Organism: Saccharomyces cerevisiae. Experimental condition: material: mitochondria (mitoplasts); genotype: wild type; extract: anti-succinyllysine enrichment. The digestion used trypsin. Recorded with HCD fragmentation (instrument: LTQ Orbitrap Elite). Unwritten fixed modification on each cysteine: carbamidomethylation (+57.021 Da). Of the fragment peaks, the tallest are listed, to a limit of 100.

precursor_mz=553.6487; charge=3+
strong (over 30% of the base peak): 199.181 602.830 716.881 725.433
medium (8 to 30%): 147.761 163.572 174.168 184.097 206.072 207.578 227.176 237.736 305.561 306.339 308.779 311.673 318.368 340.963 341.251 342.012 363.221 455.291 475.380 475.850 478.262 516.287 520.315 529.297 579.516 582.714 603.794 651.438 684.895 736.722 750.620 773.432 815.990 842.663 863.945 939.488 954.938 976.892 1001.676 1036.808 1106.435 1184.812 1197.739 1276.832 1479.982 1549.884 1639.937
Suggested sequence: LLK[Succinyl]FM[Oxidation]GKPGVLSPR, probability 0.90
Mods: succinylation on K3 and oxidation on M5
Error: +1.0 ppm
Bonds covered: 6 of 13
Taxon: Saccharomyces cerevisiae
Precursor neutral mass: 1657.924 Da
Order taken from the database: M5-K7, G9-R14
Peak labels: 199.181 a2; 227.176 b2; 363.221 y7 2+; 455.291 b3; 478.262 y12 3+; 516.287 b8 2+; 529.297 y10 2+; 602.830 y11 2+; 716.881 y12 2+; 725.433 y7; 773.432 y13 2+